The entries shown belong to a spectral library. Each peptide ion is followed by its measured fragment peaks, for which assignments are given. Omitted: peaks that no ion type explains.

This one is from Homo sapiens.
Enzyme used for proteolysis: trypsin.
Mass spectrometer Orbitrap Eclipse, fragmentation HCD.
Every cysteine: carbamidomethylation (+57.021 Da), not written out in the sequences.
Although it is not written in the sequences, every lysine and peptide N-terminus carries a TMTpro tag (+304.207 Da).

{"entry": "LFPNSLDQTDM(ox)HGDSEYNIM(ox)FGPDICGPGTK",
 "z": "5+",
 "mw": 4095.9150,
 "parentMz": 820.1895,
 "Mz": [1435.738, 1250.078, 1249.577, 1241.067, 1193.534, 1193.032, 1185.022, 1184.528, 1161.034, 1152.527, 1136.513, 1136.009, 1091.602, 1054.480, 1045.974, 1045.473, 976.577, 946.945, 946.444, 923.492, 905.481, 863.493, 845.478, 776.461, 763.462, 745.452, 706.441, 688.431, 644.337, 609.388, 591.377, 565.366, 552.367, 543.222, 537.372, 527.246, 462.249, 453.245, 451.319, 418.298, 417.176, 390.303, 382.234, 373.229, 353.724, 352.132, 344.719, 326.170, 305.214, 296.192, 295.110, 278.112, 270.108, 267.681, 267.115, 218.059, 213.086, 212.102, 155.081, 136.075, 120.080, 110.071],
 "intensity": [64, 99, 54, 45, 449, 254, 110, 59, 169, 67, 170, 104, 168, 122, 85, 52, 61, 128, 90, 150, 122, 142, 99, 140, 393, 203, 405, 158, 53, 477, 141, 1000, 358, 49, 80, 58, 55, 71, 728, 540, 135, 78, 95, 114, 464, 56, 387, 68, 119, 85, 105, 65, 318, 53, 89, 46, 365, 162, 157, 198, 136, 145],
 "ion": ["b_10", "b_19(2+) M+1", "b_19(2+)", "b_19-17(2+)", "b_18(2+) M+1", "b_18(2+)", "b_18-17(2+) M+1", "b_18-17(2+)", "y_18(2+)", "y_18-17(2+)", "b_17(2+) M+1", "b_17(2+)", "b_7", "b_16(2+)", "b_16-17(2+)", "b_16-18(2+)", "b_6", "b_14(2+) M+1", "b_14(2+)", "y_6", "y_6-18", "b_5", "b_5-18", "b_4", "y_5", "y_5-18", "y_4", "y_4-18", "y_10-18(2+)", "y_3", "y_3-18", "b_2", "y_2", "internal-PDICG", "a_2", "internal-PNSLD", "y_6(2+)", "y_6-18(2+)", "y_1", "b_1", "internal-FGPD", "a_1", "y_5(2+)", "y_5-18(2+)", "y_4(2+)", "internal-M(ox)FG", "y_4-18(2+)", "internal-PDI", "intact tag", "y_3-18(2+)", "internal-M(ox)F", "internal-YN", "internal-GPD", "y_2-18(2+)", "internal-M(ox)F-28", "internal-CG", "internal-PD", "internal-PN", "internal-GP", "imm. Y", "imm. F", "imm. H"]}
Estimated confidence: secure

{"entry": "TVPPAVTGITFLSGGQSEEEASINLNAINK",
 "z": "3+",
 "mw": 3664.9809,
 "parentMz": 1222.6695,
 "Mz": [1361.808, 1290.762, 1242.741, 1241.737, 1140.689, 1090.649, 1073.621, 1027.606, 976.609, 970.585, 869.539, 863.524, 841.545, 770.470, 749.482, 737.416, 678.445, 602.383, 565.361, 548.336, 523.286, 505.329, 487.319, 477.335, 466.264, 451.319, 413.213, 406.261, 378.266, 373.207, 369.212, 365.217, 330.140, 305.213, 272.159, 266.149, 259.091, 254.149, 249.122, 241.081, 228.133, 221.128, 217.081, 216.097, 215.138, 201.122, 199.071, 197.128, 186.087, 173.128, 120.080],
 "intensity": [31, 50, 31, 28, 98, 138, 44, 140, 69, 106, 266, 179, 37, 399, 142, 55, 178, 56, 488, 49, 81, 1000, 148, 140, 58, 337, 54, 446, 36, 31, 31, 148, 42, 180, 40, 91, 61, 70, 59, 58, 74, 35, 33, 32, 38, 55, 45, 42, 42, 28, 67],
 "ion": ["y_10", "y_9", "b_10 M+1", "b_10", "b_9", "y_7", "y_7-17", "b_8", "y_6", "b_7", "b_6", "y_5", "a_6", "b_5", "y_4", "y_11-17(2+)", "y_3", "b_3", "y_2", "y_2-17", "internal-PPAVTG", "b_2", "b_2-18", "a_2", "internal-PPAVT", "y_1", "internal-NLNA", "b_1", "a_1", "internal-TGIT", "internal-PAVT", "internal-VPPA", "internal-SGGQ", "intact tag", "internal-AVT", "internal-PPA", "internal-EE", "internal-AVT-18", "internal-TF", "internal-EE-18", "internal-IN", "internal-TF-28", "internal-SE", "internal-QS", "internal-IT", "internal-VT", "internal-SE-18", "internal-VP", "internal-GQ", "internal-VT-28", "imm. F"]}
Estimated confidence: secure

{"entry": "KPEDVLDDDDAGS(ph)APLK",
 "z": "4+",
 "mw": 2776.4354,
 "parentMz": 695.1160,
 "Mz": [1078.634, 974.993, 974.492, 911.470, 876.453, 875.952, 866.947, 858.536, 818.940, 818.439, 761.427, 760.926, 737.516, 703.412, 661.456, 645.899, 637.385, 589.357, 564.404, 539.823, 482.309, 461.114, 451.320, 441.197, 401.261, 369.262, 366.751, 346.088, 344.145, 342.129, 331.232, 305.214, 231.061, 229.118, 211.144, 203.066, 187.071, 183.149, 169.097, 159.076],
 "intensity": [27, 180, 92, 73, 661, 455, 34, 50, 177, 126, 149, 111, 128, 239, 839, 329, 48, 618, 526, 748, 82, 30, 1000, 28, 21, 278, 20, 71, 23, 52, 486, 104, 85, 27, 73, 30, 21, 242, 24, 23],
 "ion": ["b_4", "b_13-98(2+) M+1", "b_13-98(2+)", "b_11(2+)", "b_10(2+) M+1", "b_10(2+)", "b_10-18(2+)", "y_6-98", "b_9(2+) M+1", "b_9(2+)", "b_8(2+) M+1", "b_8(2+)", "b_1", "b_7(2+)", "y_3", "b_6(2+)", "b_6-17(2+)", "b_5(2+)", "y_2", "b_4(2+)", "b_3(2+)", "internal-DDDD", "y_1", "internal-PEDV", "y_5-98(2+)", "b_1(2+)", "y_4(2+)", "internal-DDD", "internal-EDV", "internal-PED", "y_3(2+)", "intact tag", "internal-DD", "internal-LD", "internal-PL", "internal-DD-28", "internal-DA", "internal-PL-28", "internal-AP", "internal-DA-28"]}
Estimated confidence: secure

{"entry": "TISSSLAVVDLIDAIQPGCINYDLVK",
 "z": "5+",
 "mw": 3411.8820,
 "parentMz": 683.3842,
 "Mz": [1277.723, 1162.698, 1063.628, 1055.603, 964.561, 941.560, 893.523, 875.512, 780.440, 778.497, 762.430, 752.446, 741.899, 705.301, 693.409, 675.398, 663.471, 606.377, 550.387, 542.238, 519.345, 457.228, 451.319, 428.195, 413.238, 406.261, 393.139, 385.207, 342.201, 328.186, 315.111, 314.170, 305.214, 300.155, 283.139, 279.097, 278.113, 242.149, 229.118, 228.133, 218.059, 201.123, 171.112, 155.081, 143.117, 136.075],
 "intensity": [54, 33, 92, 66, 312, 72, 148, 48, 426, 147, 439, 36, 123, 74, 76, 115, 154, 103, 458, 100, 245, 50, 1000, 71, 43, 107, 29, 35, 64, 50, 193, 80, 67, 100, 33, 37, 36, 33, 87, 30, 28, 114, 37, 31, 36, 95],
 "ion": ["b_10", "b_9", "b_8", "y_6", "b_7", "y_5", "b_6", "b_6-18", "b_5", "y_4", "b_5-18", "a_5", "y_10(2+)", "internal-PGCINY", "b_4", "b_4-18", "y_3", "b_3", "y_2", "internal-PGCIN", "b_2", "internal-DLID", "y_1", "internal-PGCI", "internal-LIDA", "b_1", "internal-NYD", "internal-AVVD", "internal-DLI", "internal-VDL", "internal-PGC", "internal-VVD", "intact tag", "internal-IDA", "internal-QPG", "internal-YD", "internal-NY", "internal-IQ", "internal-DL", "internal-IN", "internal-GC", "internal-IS", "internal-AV", "internal-PG", "internal-AV-28", "imm. Y"]}
Estimated confidence: secure

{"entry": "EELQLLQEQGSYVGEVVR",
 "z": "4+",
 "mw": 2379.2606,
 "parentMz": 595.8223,
 "Mz": [1287.708, 1222.605, 1204.590, 1158.666, 1093.560, 1076.538, 1075.552, 1030.609, 1013.582, 965.503, 947.491, 917.524, 908.481, 900.497, 889.529, 821.450, 804.441, 803.439, 776.447, 676.383, 666.830, 658.387, 648.388, 563.299, 559.319, 542.292, 538.279, 535.304, 502.297, 434.256, 386.166, 385.208, 373.255, 371.191, 368.156, 356.228, 355.233, 305.214, 286.139, 274.187, 258.108, 257.160, 242.149, 240.097, 230.113, 227.175, 214.154, 199.180, 187.071, 186.087, 175.118, 169.060, 159.076, 158.092, 136.075],
 "intensity": [42, 79, 25, 55, 90, 39, 19, 168, 22, 226, 32, 325, 79, 36, 30, 190, 692, 44, 61, 365, 48, 350, 64, 761, 1000, 27, 19, 67, 83, 160, 35, 28, 149, 45, 28, 25, 34, 40, 103, 64, 101, 93, 117, 116, 36, 29, 29, 23, 40, 21, 180, 22, 25, 32, 308],
 "ion": ["b_8", "y_11", "y_11-18", "b_7", "y_10", "y_10-17", "y_10-18", "b_6", "b_6-17", "y_9", "y_9-18", "b_5", "y_8", "b_5-17", "a_5", "y_7", "b_4", "y_7-18", "a_4", "b_3", "y_12-18(2+)", "y_6", "a_3", "b_2", "y_5", "y_5-17", "y_10-18(2+)", "a_2", "y_4", "b_1", "internal-QEQ", "internal-VGEV", "y_3", "internal-ELQ", "internal-QEQ-18", "y_3-17", "internal-LQL", "intact tag", "internal-VGE", "y_2", "internal-QE", "y_2-17", "internal-LQ", "internal-QE-18", "internal-QE-28", "internal-LL", "internal-LQ-28", "internal-LL-28", "internal-GE", "internal-QG", "y_1", "internal-GE-18", "internal-GE-28", "y_1-17", "imm. Y"]}
Estimated confidence: secure

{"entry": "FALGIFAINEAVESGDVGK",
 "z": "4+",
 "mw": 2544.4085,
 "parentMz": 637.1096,
 "Mz": [1137.697, 1024.613, 995.532, 953.573, 866.485, 806.508, 779.455, 778.512, 722.438, 693.424, 607.408, 523.319, 508.341, 452.282, 451.319, 357.176, 315.129, 305.213, 297.119, 260.087, 244.092, 229.117, 228.133, 226.081, 201.123, 120.080],
 "intensity": [81, 206, 67, 88, 69, 560, 42, 74, 46, 704, 91, 209, 1000, 112, 308, 61, 154, 80, 34, 77, 143, 44, 35, 61, 48, 441],
 "ion": ["b_8", "b_7", "y_7", "b_6", "y_6", "b_5", "y_5", "a_5", "y_4", "b_4", "y_3", "b_2", "y_2", "b_1", "y_1", "internal-INE", "internal-NEA", "intact tag", "internal-NEA-18", "internal-SGD", "internal-NE", "internal-VE", "internal-IN", "internal-NE-18", "internal-VE-28", "imm. F"]}
Estimated confidence: secure